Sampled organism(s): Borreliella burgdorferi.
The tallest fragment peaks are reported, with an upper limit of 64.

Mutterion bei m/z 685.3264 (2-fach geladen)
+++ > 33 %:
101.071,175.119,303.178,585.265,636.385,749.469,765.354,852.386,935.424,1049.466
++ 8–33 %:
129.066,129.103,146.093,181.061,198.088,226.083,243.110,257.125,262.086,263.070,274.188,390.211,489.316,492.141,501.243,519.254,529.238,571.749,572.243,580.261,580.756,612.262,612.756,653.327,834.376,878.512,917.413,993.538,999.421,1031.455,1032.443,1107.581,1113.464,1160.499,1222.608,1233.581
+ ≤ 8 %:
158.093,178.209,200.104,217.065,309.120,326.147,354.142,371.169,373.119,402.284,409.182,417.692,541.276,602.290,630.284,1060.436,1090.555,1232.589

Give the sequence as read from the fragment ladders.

The precursor appears at m/z 685.3264 with charge 2+; its neutral mass is 1368.638 Da.

Take water plus a proton (19.018) as the start and read the y series from the C-terminus:
y1 175.119: +156.101 = R
y2 274.188: +99.069 = V
y3 402.284: +128.096 = K
y4 489.316: +87.032 = S
y5 636.385: +147.069 = F
y6 749.469: +113.084 = L/I
y7 878.512: +129.043 = E
y8 993.538: +115.026 = D
y9 1107.581: +114.043 = N
y10 1222.608: +115.027 = D
From the last y ion to the whole peptide (MH+): 147.04 = M(+15.99)

b series (read from the N-terminus; start 1.007, a proton):
b2 263.070: +262.063 = a gap (could be D + M(+15.99), or M + M, in either order)
b4 492.141: +229.071 = a gap (could be D + N, in either order)

The spectrum is assigned to M[Oxidation]DNDEIFSKVR, calculated mass 1368.634 Da. The mass differences alone cannot distinguish L from I.

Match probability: 0.99
Explained peaks: 636.39 = y5 | 175.12 = y1 | 749.47 = y6 | 993.54 = y8 | 878.51 = y7 | 1107.58 = y9 | 489.32 = y4 | 1222.61 = y10 | 263.07 = b2 | 274.19 = y2 | 653.33 = p-CH4SO++ | 492.14 = b4 | 1090.56 = y9-NH3 | 158.09 = y1-NH3 | 402.28 = y3